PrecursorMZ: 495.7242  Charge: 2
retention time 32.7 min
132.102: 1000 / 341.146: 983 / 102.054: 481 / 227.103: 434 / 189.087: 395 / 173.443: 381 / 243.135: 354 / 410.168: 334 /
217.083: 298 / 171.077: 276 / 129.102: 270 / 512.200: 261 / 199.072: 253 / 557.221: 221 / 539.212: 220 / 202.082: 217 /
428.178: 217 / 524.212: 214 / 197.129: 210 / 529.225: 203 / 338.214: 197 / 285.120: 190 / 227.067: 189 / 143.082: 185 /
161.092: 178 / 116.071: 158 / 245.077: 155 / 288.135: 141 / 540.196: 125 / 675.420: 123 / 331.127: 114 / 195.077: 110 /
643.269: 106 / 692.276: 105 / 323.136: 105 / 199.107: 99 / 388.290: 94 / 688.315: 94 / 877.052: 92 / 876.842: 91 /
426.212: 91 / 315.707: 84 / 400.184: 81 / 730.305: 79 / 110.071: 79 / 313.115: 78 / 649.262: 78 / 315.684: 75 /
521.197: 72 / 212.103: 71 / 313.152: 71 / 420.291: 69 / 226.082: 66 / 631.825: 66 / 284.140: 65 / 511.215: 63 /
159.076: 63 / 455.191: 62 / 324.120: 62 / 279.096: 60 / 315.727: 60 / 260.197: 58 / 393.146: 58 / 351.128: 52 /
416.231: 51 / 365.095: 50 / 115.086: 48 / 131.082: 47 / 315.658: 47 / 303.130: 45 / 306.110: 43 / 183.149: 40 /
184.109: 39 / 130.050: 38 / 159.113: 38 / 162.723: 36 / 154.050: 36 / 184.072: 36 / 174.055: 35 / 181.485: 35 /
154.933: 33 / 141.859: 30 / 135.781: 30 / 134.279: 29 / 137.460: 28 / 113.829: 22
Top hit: STNPENSEL
Confidence: 0.99
Mods: none
Formula: C39H63N11O19
Calculated monoisotopic mass: 989.4302 Da
Precursor error: +3.7 ppm
Explained intensity: 46%
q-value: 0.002
Protein: Transcription factor GATA-6 (GATA6, Q92908)
Location: 552-560
Observed mass: 989.434 Da
Interpreted peaks:
132.102,y1
341.146,int(NPE)
102.054,imm E
189.087,b2
243.135,y2-H2O
171.077,b2-H2O
512.200,b5-NH3
557.221,int(PENSE)
428.178,int(PENS)
529.225,b5
285.120,b3-H2O
161.092,a2
331.127,int(ENS)
643.269,b6
323.136,int(NPE-H2O)
688.315,y6
400.184,b4
730.305,b7
313.115,int(ENS-H2O)
313.152,int(TNP)
511.215,b5-H2O
455.191,int(NPEN)
303.130,b3

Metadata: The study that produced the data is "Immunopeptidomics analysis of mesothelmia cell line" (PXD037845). The sample under study is from Homo sapiens. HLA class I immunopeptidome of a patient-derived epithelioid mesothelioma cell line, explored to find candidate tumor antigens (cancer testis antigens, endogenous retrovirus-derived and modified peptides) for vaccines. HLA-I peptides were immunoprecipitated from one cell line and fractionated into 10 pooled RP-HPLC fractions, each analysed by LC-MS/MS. No enzymatic digestion preceded the measurement of these peptides. Data were collected on Orbitrap Fusion.